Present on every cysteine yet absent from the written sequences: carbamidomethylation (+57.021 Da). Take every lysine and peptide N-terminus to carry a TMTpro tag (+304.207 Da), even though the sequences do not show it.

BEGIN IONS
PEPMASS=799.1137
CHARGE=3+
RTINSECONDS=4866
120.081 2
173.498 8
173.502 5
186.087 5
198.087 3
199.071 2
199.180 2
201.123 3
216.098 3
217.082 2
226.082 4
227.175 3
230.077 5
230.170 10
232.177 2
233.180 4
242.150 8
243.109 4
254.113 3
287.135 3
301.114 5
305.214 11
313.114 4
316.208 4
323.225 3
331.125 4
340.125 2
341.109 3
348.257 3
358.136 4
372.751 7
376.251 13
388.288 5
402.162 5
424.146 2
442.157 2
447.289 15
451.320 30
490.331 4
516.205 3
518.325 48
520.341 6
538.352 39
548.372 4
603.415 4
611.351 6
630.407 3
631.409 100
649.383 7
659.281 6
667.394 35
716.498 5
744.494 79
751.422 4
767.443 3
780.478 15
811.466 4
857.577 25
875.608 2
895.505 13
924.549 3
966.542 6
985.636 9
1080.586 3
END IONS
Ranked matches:
- AAALLLQNDTNADIESK, confident
Modifications: only the fixed ones | Calculated mass: 2394.3251 Da | Intensity explained: 83% | Bonds covered: 14 of 16 | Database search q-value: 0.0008 | Neutral mass: 2394.319 Da | Order not fixed by the main ion series: N8-T10
Annotated peaks: 186.087 [internal NA], 198.087 [internal TN-H2O], 199.071 [internal DT-H2O], 199.180 [internal LL-CO], 216.098 [internal TN], 217.082 [internal DT], 227.175 [internal LL], 230.077 [internal ND], 242.150 [internal LQ], 243.109 [internal QN], 287.135 [internal TNA], 301.114 [internal NAD], 305.214 [cleaved tag], 313.114 [internal NDT-H2O], 331.125 [internal NDT], 348.257 [a1], 358.136 [internal QND], 376.251 [b1], 402.162 [internal DTNA], 447.289 [b2], 451.320 [y1], 490.331 [a3], 518.325 [b3], 520.341 [y2-H2O], 538.352 [y2], 603.415 [a4], 631.409 [b4], 649.383 [y3-H2O], 667.394 [y3], 716.498 [a5], 744.494 [b5], 780.478 [y4], 857.577 [b6], 895.505 [y5], 966.542 [y6], 985.636 [b7], 1080.586 [y7]

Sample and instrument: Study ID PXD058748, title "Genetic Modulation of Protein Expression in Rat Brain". The sample under study is from Rattus norvegicus. Recorded for this sample: material: whole brain. The digestion used trypsin. Acquisition: HCD on Orbitrap Fusion.